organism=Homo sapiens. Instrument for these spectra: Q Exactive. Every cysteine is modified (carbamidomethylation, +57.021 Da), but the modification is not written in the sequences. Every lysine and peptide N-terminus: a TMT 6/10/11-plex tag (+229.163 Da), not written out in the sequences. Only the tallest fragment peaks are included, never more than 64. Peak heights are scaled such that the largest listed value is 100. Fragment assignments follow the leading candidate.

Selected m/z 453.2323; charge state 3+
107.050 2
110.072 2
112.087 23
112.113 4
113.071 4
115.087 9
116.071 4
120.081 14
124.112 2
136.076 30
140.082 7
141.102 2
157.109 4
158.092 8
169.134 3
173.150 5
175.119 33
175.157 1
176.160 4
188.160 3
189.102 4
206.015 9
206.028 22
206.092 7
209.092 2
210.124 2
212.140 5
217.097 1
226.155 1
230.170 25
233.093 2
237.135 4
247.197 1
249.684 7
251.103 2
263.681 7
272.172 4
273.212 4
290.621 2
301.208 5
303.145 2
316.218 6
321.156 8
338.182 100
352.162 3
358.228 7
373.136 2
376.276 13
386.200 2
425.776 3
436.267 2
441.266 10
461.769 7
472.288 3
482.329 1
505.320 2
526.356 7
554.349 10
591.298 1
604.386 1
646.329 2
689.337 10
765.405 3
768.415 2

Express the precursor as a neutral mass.
Multiplying (m/z − 1.00728) by 3 gives a neutral mass of 1356.675 Da.

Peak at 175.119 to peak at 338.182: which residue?
They sit 163.063 apart, and that matches tyrosine (Y) (residue mass 163.063).

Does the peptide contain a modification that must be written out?
Modified: yes (phosphorylation on T3).

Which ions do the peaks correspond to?
- y1, 175.119
- y2, 338.182
- b1, 301.208
- b2, 358.228
- y1-H2O, 157.109
- y1-NH3, 158.092
- y2-NH3, 321.156
- y4-H2O, 591.298
- y5-NH3, 689.337
- b3-H3PO4, 441.266
- b4-H3PO4, 554.349
- b7-H3PO4^2, 461.769
- a1, 273.212
- imm. R-NH3, 112.087
- imm. Y, 136.076
- cleaved tag, 230.170

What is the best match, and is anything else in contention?
AGT(ph)LPRDYR (firm)

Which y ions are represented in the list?
y1 and y2.

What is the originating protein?
Protein Shroom2 (SHROOM2, Q13796), residues 1012 to 1020.

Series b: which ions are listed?
b1 and b2.